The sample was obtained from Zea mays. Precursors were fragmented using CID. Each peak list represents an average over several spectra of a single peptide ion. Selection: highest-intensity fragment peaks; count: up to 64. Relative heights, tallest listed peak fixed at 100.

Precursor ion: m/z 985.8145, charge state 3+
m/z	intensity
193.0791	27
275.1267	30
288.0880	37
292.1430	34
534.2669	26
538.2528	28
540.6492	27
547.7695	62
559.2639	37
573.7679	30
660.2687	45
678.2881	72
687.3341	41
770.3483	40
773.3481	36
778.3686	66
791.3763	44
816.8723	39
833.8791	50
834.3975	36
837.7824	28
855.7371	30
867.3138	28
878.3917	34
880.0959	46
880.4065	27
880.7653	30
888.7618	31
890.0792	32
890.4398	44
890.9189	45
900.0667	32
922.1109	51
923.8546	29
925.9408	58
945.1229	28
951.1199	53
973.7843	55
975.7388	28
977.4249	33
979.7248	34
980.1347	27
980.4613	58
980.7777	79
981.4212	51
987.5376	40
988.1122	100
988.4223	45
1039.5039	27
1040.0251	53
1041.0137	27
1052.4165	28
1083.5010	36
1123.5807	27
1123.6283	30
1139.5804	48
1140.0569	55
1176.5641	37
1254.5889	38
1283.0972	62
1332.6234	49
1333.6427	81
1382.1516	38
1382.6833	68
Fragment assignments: {"193.08": "y2", "292.14": "y3", "678.29": "y7", "791.38": "y8", "878.39": "y9", "1176.56": "y12", "880.41": "b8", "833.88": "b15++", "890.44": "b16++", "925.94": "b17++", "1039.50": "b19++", "1139.58": "b21++", "1254.59": "b23++", "1283.10": "b24++", "1332.62": "b25++", "1382.15": "b26++", "660.27": "y7-H2O", "773.35": "y8-H2O", "977.42": "b9-NH3", "538.25": "b10-H2O++", "980.13": "parent-NH3+++", "980.46": "parent-NH3+++ isotope"}
Leading candidate: SAQHLQQSNVSTEQQLANLSLN[Deamidated]DGVVSS 0.85
Mods: deamidation on N22
Chemical formula: C121H199N37O49
Theoretical neutral mass: 2954.4217 Da
Backbone bonds with an ion: 11 of 27